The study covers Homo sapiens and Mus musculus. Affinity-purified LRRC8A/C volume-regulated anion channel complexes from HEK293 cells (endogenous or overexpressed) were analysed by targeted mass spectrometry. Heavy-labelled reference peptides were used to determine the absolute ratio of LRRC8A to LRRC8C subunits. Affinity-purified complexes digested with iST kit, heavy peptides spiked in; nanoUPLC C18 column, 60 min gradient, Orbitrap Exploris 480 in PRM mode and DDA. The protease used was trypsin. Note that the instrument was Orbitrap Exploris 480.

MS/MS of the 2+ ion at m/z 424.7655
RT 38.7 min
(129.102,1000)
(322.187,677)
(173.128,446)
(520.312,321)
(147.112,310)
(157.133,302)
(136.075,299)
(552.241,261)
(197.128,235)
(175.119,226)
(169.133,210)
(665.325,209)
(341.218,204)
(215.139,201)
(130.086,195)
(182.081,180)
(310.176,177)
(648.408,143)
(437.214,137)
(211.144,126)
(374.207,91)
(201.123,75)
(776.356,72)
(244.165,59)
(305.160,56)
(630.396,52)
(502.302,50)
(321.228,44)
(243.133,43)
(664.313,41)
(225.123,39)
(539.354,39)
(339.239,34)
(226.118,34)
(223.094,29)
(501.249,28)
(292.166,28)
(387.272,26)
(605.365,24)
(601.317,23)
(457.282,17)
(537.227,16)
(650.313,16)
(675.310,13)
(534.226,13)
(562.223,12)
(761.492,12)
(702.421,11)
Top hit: SLKPLYK [98%]
Formula: C41H69N9O10
Calculated monoisotopic mass: 847.5167 Da
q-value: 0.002
Peak identities:
129.10  y1-H2O
130.09  y1-NH3
136.08  imm(Y)
147.11  y1
173.13  a2
201.12  b2
292.17  y2-H2O
310.18  y2
339.24  internal LKP
374.21  internal PLY
502.30  y4-H2O
520.31  y4
539.35  b5
648.41  y5
702.42  b6
761.49  y6